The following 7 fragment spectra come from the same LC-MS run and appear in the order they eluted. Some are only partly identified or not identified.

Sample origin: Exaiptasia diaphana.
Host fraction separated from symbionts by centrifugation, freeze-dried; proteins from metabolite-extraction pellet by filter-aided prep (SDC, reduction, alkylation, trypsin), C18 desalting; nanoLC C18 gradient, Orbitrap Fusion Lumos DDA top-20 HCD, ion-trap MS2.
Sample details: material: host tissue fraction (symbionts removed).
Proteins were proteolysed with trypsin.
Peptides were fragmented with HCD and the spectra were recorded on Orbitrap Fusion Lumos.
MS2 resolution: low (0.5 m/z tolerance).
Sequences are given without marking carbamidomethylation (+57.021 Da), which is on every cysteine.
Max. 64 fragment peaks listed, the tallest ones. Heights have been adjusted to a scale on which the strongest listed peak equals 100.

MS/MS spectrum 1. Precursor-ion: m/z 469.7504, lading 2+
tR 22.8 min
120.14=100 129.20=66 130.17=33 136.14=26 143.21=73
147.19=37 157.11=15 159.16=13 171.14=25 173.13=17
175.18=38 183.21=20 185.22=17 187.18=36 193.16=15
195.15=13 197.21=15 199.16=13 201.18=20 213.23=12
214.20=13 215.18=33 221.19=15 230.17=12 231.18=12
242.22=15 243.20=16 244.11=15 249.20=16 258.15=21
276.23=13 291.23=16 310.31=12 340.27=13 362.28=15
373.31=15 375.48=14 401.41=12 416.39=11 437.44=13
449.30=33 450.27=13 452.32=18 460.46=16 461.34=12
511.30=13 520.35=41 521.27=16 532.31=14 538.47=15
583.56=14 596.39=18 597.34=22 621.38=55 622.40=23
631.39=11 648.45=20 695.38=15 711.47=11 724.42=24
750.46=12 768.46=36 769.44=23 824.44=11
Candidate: GLFTASAGSK (very high, 99%)
Backbone bonds with an ion: 7 of 9 | Precursor neutral mass: 937.486 Da
Peak labels: imm. F (120.14), y1-H2O+ (129.20), a2+ (143.21), y1+ (147.19), b2+ (171.14), y3+ (291.23), y4+ (362.28), y5+ (449.30), y5+ iso1 (450.27), y6+ (520.35), y6+ iso1 (521.27), y7+ (621.38), y7+ iso1 (622.40), b7+ (648.45), y8-H2O+ (750.46), y8+ (768.46)

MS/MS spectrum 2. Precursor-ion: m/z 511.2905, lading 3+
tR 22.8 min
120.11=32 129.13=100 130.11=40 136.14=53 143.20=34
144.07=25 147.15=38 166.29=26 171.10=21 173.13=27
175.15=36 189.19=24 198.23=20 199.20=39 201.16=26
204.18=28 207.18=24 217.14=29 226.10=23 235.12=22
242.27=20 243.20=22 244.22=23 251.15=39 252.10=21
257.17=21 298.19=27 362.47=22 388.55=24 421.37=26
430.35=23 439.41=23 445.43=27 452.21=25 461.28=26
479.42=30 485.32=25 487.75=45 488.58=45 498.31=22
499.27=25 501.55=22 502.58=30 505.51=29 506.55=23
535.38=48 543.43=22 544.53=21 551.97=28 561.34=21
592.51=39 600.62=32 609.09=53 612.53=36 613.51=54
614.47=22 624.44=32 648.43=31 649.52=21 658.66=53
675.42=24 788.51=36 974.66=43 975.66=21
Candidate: DTVNKPTKINFVR (very high, 99%)
Backbone bonds with an ion: 8 of 12 | Precursor neutral mass: 1530.850 Da
Peak labels: imm. F (120.11), y1+ (175.15), a2+ (189.19), b2+ (217.14), y2-NH3+ (257.17), b3-H2O+ (298.19), y3+ (421.37), b4+ or y7-H2O++ (430.35), y7++ or y11+++ (439.41), y8++ (487.75), b9++ (499.27), p-H2O+++ (505.51), y4+ (535.38), y9++ (551.97), y10++ (609.09), y5+ (648.43), y11++ (658.66), y8+ (974.66), y8+ iso1 (975.66)

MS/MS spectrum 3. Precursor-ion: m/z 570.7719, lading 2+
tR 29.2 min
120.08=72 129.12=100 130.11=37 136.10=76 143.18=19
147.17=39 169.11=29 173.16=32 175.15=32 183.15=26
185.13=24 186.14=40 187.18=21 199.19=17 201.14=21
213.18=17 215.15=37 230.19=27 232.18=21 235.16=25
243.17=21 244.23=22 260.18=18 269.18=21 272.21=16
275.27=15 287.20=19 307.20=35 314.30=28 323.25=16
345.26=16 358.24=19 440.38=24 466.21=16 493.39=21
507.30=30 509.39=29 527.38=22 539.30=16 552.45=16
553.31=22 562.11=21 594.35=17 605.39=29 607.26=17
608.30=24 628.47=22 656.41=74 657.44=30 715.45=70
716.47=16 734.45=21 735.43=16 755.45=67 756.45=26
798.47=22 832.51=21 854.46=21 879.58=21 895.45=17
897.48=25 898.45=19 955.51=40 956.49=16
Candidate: GQTVFDSVCK (very high, 98%)
Backbone bonds with an ion: 7 of 9 | Precursor neutral mass: 1139.529 Da
Peak labels: imm. F (120.08), y1-H2O+ (129.12), y1+ (147.17), b2-NH3+ (169.11), b2+ (186.14), b3-H2O+ (269.18), b3+ (287.20), y2+ (307.20), a4+ (358.24), y4+ (493.39), p-H2O++ (562.11), y5+ (608.30), y6+ (755.45), y6+ iso1 (756.45), y7+ (854.46), y8+ (955.51), y8+ iso1 (956.49)

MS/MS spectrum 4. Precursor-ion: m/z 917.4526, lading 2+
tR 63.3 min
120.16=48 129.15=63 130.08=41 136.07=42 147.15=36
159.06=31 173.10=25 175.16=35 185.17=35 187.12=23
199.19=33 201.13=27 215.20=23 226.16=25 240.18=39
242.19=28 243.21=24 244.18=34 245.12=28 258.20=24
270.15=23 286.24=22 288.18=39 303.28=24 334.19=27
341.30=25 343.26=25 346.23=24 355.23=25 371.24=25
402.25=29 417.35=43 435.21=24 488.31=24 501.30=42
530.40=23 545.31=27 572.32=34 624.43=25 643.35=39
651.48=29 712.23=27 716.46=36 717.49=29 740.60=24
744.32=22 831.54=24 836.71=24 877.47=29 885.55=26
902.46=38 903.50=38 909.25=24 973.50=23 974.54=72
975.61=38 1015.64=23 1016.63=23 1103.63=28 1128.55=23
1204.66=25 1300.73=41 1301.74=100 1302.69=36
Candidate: VTGM(+15.99)EPTSLADWINGVK (very high, 99%)
Backbone bonds with an ion: 11 of 16 | Precursor neutral mass: 1832.891 Da
Peak labels: y1-H2O+ (129.15), y1+ (147.15), imm. W (159.06), a2+ (173.10), b2+ (201.13), b3-H2O+ (240.18), b3+ (258.20), y3-NH3+ (286.24), y3+ (303.28), y4+ (417.35), y5+ (530.40), y6+ (716.46), y7+ (831.54), y8-NH3+ (885.55), y8+ (902.46), y9+ (1015.64), y12+ (1300.73)

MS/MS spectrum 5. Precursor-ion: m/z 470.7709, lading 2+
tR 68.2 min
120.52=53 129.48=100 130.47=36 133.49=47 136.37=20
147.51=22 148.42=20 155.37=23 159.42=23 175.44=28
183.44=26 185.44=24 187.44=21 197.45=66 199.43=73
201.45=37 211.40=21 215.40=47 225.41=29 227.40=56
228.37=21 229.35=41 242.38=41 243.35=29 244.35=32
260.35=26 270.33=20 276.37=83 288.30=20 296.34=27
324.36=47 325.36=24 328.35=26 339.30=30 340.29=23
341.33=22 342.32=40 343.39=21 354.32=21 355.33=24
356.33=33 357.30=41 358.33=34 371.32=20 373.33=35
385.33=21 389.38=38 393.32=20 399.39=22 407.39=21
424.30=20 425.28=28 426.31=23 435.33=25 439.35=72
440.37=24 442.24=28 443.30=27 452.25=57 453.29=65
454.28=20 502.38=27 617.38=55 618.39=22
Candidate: (-17.03)-QLVDLLKE (moderate, 75%)
Precursor neutral mass: 939.527 Da
Peak labels: y2+ (276.37), a3+ (296.34), b3+ (324.36), y3-H2O+ (371.32), y3+ (389.38), b4+ (439.35), b4+ iso1 (440.37), y4+ (502.38), y5+ (617.38), y5+ iso1 (618.39)

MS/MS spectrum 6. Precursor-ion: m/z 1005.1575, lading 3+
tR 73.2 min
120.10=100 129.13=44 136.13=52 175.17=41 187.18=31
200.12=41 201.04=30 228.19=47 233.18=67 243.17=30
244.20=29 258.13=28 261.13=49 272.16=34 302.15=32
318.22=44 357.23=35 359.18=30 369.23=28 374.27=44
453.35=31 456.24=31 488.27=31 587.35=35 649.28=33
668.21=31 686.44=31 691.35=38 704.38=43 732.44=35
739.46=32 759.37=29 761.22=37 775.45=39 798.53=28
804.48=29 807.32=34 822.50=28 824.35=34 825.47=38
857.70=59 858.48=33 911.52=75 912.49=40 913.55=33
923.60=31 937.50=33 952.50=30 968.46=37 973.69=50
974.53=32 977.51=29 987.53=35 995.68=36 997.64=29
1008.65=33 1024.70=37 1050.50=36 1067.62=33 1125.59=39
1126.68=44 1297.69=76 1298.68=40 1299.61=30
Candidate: no confident match
Precursor neutral mass: 3012.451 Da

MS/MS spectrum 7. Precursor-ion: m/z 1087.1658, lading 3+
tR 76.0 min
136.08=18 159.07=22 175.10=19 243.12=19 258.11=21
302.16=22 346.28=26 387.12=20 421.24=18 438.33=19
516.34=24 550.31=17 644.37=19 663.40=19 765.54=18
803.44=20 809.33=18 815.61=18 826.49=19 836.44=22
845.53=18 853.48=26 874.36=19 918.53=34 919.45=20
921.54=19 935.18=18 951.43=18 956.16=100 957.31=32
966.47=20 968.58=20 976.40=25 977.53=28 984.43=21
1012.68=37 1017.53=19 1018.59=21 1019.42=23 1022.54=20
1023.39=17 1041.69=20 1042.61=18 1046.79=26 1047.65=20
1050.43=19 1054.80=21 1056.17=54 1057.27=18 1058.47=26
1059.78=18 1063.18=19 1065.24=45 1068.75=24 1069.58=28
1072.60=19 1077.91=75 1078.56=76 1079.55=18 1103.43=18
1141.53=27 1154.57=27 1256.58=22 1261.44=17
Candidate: none found
Precursor neutral mass: 3258.476 Da